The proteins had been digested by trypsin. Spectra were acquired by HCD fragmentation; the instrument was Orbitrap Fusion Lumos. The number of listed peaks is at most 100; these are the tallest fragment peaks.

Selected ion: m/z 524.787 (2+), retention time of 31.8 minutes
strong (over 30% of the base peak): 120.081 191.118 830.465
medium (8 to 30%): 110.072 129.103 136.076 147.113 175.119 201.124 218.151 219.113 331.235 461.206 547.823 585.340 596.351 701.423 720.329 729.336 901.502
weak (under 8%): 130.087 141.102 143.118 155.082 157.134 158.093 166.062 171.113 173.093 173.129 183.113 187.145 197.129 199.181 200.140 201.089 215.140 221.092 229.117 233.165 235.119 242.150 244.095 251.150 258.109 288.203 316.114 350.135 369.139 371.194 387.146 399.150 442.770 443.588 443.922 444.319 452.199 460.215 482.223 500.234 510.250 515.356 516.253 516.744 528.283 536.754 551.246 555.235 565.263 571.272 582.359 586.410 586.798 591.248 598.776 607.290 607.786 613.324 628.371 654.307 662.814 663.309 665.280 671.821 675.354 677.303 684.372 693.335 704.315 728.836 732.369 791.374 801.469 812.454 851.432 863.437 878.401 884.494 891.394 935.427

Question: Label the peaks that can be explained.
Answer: 147.113 [y1 +K], 218.151 [y2 +A], 331.235 [y3 +L], 444.319 [y4 +L], 515.356 [y5 +A], 701.423 [y7 +DA], 830.465 [y8 +E], 901.502 [y9 +A], 219.113 [b2 +FA], 129.103 [y1-H2O], 130.087 [y1-NH3], 200.140 [y2-H2O], 201.124 [y2-NH3], 812.454 [y8-H2O], 191.118 [a2], 258.109 [DAA internal], 316.114 [AED internal], 371.194 [DAAL internal], 120.081 [F immonium]

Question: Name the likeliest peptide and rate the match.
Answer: FAEDAALLAK (prob. 0.99)

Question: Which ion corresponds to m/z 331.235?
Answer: The peak at m/z 331.235 is the ion y3, which here means the last 3 residues (LAK), charge 1+.